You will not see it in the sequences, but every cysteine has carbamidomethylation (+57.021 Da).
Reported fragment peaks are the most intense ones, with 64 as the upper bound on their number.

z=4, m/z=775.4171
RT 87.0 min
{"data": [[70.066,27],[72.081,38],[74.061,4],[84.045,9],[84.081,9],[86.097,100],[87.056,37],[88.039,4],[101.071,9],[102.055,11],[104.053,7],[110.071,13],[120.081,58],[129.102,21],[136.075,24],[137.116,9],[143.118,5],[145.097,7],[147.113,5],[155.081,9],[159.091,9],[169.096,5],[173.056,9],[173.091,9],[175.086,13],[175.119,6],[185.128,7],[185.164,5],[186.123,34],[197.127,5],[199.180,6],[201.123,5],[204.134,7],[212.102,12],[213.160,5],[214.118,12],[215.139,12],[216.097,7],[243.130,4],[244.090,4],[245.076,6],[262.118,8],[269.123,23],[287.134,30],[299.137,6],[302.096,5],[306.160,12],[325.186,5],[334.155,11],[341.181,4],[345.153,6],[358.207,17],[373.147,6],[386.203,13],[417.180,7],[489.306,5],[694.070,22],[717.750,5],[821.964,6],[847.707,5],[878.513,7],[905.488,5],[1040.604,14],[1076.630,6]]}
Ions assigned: 70.066 immonium P, 72.081 immonium V, 74.061 y1^2, 84.045 immonium E-H2O, 84.081 immonium K-NH3, 86.097 immonium L/I, 87.056 immonium N, 88.039 immonium D, 102.055 immonium E, 120.081 immonium F, 129.102 y1-H2O, 145.097 a2, 147.113 y1, 155.081 b2-H2O, 169.096 int. AP, 173.056 int. GD, 173.091 b2, 185.128 int. AI, 186.123 y2-H2O, 204.134 y2, 212.102 int. PN, 214.118 int. NV, 216.097 int. TN, 244.090 int. EN, 245.076 int. DE, 262.118 int. GGF, 269.123 b3-H2O, 287.134 b3, 302.096 int. GDE, 325.186 int. PNI, 358.207 a4, 386.203 b4, 489.306 y5, 694.070 y19^3, 717.750 y20^3, 821.964 y15^2, 878.513 y16^2, 1040.604 y19^2
Proposed peptide: ATNVGDEGGFAPNILENKEGLELLKTAIGK - 0.90
Modifications: none | Elemental formula: C136H224N36O46 | Monoisotopic mass: 3097.6295 Da | Share of listed intensity explained: 75% | Neutral mass: 3097.639 Da | Order not fixed by the main ion series: A1-T2, G5-F10, P12-I14, E16-K25, T26-I28

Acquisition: Sample: Homo sapiens. Sample details: strain: U2OS; material: cells; method: SILAC labelling, Q Exactive. Spectra were acquired by HCD fragmentation.